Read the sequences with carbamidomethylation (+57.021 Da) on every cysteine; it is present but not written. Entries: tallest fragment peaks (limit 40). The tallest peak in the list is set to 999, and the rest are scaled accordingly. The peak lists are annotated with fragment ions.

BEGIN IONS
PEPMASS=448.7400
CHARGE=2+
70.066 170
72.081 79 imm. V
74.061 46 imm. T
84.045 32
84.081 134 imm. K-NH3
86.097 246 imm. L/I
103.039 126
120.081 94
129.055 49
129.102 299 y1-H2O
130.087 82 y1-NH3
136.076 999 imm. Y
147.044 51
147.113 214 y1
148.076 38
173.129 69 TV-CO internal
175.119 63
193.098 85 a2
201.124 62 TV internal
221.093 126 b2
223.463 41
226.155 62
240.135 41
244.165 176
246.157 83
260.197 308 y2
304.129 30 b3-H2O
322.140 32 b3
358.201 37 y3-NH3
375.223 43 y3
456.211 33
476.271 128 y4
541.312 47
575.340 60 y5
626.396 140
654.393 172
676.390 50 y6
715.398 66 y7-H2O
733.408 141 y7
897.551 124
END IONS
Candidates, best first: {"YGTVTDLK": "near certain"}
Theoretical neutral mass: 895.4651 Da; Precursor error: +0.4 ppm; Bonds covered: 7 of 7; From protein: Nuclear polyadenylated RNA-binding protein 4 (HRP1, Q99383); Location: 182-189; Precursor neutral mass: 895.465 Da

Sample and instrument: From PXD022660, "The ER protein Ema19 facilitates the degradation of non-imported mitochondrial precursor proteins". Organisms in this study: Chlamydomonas reinhardtii and Saccharomyces cerevisiae. Digestion protease: trypsin. Tandem mass spectra were obtained on Q Exactive HF. These are deconvoluted peaks, so an ion of higher charge, the precursor included, can appear at its 1+ m/z.